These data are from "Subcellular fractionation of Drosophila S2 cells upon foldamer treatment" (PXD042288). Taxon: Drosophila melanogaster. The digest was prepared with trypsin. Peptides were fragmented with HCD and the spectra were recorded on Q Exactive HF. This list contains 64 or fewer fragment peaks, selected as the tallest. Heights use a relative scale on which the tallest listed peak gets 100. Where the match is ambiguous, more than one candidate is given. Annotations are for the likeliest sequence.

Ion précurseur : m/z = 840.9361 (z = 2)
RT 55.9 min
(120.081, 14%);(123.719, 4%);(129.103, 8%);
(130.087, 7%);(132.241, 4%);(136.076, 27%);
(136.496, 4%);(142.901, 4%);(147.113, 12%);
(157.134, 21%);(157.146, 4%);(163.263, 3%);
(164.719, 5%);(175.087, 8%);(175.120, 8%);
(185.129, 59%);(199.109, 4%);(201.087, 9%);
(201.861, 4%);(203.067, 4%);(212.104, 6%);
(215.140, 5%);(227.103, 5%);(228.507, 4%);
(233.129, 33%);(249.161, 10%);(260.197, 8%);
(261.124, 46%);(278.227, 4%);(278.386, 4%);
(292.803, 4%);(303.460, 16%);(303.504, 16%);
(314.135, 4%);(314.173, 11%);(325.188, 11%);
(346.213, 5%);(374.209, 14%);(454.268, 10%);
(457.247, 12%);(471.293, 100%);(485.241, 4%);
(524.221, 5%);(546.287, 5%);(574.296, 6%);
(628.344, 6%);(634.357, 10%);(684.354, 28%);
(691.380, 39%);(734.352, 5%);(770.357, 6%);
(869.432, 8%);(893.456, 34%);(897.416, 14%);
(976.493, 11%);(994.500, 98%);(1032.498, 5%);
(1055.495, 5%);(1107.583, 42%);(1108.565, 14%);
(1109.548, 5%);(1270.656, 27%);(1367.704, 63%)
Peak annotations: 129.103 (y1-H2O); 130.087 (y1-NH3); 136.076 (Y immonium); 147.113 (y1); 157.134 (a2); 185.129 (b2); 199.109 (internal EP-CO); 201.087 (internal AE); 212.104 (internal PN); 215.140 (internal IT); 227.103 (internal EP); 233.129 (internal PY-CO); 260.197 (y2); 261.124 (internal PY); 314.173 (b3); 325.188 (internal PNL); 374.209 (internal PYI); 454.268 (y4-NH3); 471.293 (y4); 634.357 (y5); 684.354 (y11 2+); 691.380 (y6); 734.352 (internal PYITW[Oxidation]G); 893.456 (y7); 976.493 (y8-H2O); 994.500 (y8); 1107.583 (y9); 1270.656 (y10); 1367.704 (y11)
Peptide: IAEPYITW[Oxidation]GYPNLK
Confidence: probable, 90%
Alternative assignments: n/a
Share of listed intensity explained: 77%
From protein: Large ribosomal subunit protein uL30 (RpL7, P32100)
Species: Drosophila melanogaster
Order not shown by the fragments: I1-A2, P11-N12